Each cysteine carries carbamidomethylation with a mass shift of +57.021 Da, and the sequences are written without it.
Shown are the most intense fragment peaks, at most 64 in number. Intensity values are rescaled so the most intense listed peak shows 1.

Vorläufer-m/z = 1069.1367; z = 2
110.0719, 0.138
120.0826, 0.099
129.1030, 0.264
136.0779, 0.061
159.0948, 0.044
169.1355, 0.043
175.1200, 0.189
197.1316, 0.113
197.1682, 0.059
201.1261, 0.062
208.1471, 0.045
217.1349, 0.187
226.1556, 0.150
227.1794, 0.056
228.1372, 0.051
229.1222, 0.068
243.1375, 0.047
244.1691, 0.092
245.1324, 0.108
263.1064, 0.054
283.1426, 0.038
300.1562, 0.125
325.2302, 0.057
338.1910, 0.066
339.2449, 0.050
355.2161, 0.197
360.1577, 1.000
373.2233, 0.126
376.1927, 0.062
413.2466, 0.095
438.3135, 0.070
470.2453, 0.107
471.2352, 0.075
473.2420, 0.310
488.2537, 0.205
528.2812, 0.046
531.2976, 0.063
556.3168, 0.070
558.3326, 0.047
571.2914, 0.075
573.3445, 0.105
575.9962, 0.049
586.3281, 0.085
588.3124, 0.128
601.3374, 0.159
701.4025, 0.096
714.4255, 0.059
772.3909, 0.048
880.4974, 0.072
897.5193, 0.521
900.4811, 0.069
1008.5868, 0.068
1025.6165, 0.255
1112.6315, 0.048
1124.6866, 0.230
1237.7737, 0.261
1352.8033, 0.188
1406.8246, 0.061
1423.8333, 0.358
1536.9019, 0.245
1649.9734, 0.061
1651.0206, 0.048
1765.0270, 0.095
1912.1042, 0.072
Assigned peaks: 175.1200 [y1+ +R]; 531.2976 [y5+]; 588.3124 [y6+ +G]; 701.4025 [y7+ +I]; 897.5193 [y9+ +PV]; 1025.6165 [y10+ +K]; 1124.6866 [y11+ +V]; 1237.7737 [y12+ +L]; 1352.8033 [y13+ +D]; 1423.8333 [y14+ +A]; 1536.9019 [y15+ +I]; 1765.0270 [y17+ +DI]; 1912.1042 [y18+ +F]; 226.1556 [b2+ +KP]; 373.2233 [b3+ +F]; 488.2537 [b4+ +D]; 601.3374 [b5+ +I]; 714.4255 [b6+ +I]; 900.4811 [b8+ +AD]; 1112.6315 [b10+ +LV]; 571.2914 [y6-NH3+]; 880.4974 [y9-NH3+]; 1008.5868 [y10-NH3+]; 1406.8246 [y14-NH3+]; 208.1471 [b2-H2O+]; 355.2161 [b3-H2O+]; 470.2453 [b4-H2O+]; 573.3445 [a5+]; 169.1355 [internal-PV-CO]; 197.1316 [internal-PV]; 263.1064 [internal-FD]; 300.1562 [internal-IAD]; 360.1577 [internal-PFD]; 473.2420 [internal-PFDI]; 586.3281 [internal-PFDII]; 120.0826 [imm(F)]
Leading candidate: KPFDIIADLVKPVIGPTSAR
Estimated probability: 99%
Lower-ranked matches: none
Molecular formula: C99H165N25O27; Calculated mass: 2136.2307 Da; Precursor mass error: +13.2 ppm; Explained intensity: 74%; Backbone bonds with an ion: 14 of 19; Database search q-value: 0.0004; Measured neutral mass: 2136.259 Da; Order not shown by the fragments: K1-P2, P12-V13, P16-A19

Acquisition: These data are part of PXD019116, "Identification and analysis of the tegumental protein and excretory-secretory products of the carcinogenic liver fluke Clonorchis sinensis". Organisms in this study: Rattus norvegicus and Clonorchis sinensis. Sample details: time: adult stage. Proteolysis was carried out with trypsin. Analysis was carried out on LTQ Orbitrap Elite.